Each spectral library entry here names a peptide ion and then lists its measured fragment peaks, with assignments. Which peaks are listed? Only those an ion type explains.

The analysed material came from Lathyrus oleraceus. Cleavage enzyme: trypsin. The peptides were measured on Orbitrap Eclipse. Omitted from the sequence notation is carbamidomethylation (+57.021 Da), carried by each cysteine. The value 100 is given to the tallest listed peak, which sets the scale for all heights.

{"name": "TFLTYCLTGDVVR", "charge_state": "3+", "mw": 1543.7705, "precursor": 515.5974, "mz": [120.081, 133.043, 136.075, 175.119, 187.144, 197.128, 215.139, 221.128, 249.123, 257.161, 274.104, 274.187, 323.679, 324.101, 344.197, 362.208, 373.256, 375.169, 425.148, 445.244, 451.232, 463.255, 488.282, 532.763, 538.235, 545.304, 608.307, 628.341, 646.351, 741.422, 759.433, 768.339, 786.350, 901.454, 919.463, 1064.517, 1082.527], "intensity": [40, 16, 36, 19, 7, 4, 9, 83, 22, 6, 6, 9, 4, 8, 5, 10, 29, 4, 4, 11, 7, 11, 18, 4, 4, 80, 10, 4, 100, 12, 30, 6, 4, 12, 10, 6, 4], "ion": ["F immonium", "C(cam) immonium", "Y immonium", "y1", "internal LT-CO", "internal LT-H2O", "internal LT", "a2", "b2", "y2-NH3", "internal TGD", "y2", "y6++", "internal YC", "b3-H2O", "b3", "y3", "internal CLT", "internal TYC", "b4-H2O", "y8-H2O++", "b4", "y4", "y9-H2O++", "internal LTYC", "y5", "b5-H2O", "y6-H2O", "y6", "y7-H2O", "y7", "b6-H2O", "b6", "y8-H2O", "y8", "y9-H2O", "y9"]}
Assignment confidence: confident

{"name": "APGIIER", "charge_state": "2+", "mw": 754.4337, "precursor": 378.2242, "mz": [70.065, 84.044, 86.096, 127.086, 141.102, 155.082, 158.092, 169.097, 175.119, 215.139, 226.119, 243.134, 268.166, 284.197, 287.135, 304.162, 342.706, 400.220, 417.246, 530.330, 570.325, 587.351, 684.404], "intensity": [53, 1, 10, 4, 16, 14, 2, 5, 20, 1, 5, 3, 5, 2, 5, 6, 37, 5, 25, 15, 2, 100, 10], "ion": ["P immonium", "E-H2O immonium", "L/I immonium", "internal PG-CO", "a2", "internal PG", "y1-NH3", "b2", "y1", "internal IE-CO", "b3", "internal IE", "internal PGI", "internal GII", "y2-NH3", "y2", "y6++", "y3-NH3", "y3", "y4", "y5-NH3", "y5", "y6"]}
Assignment confidence: confident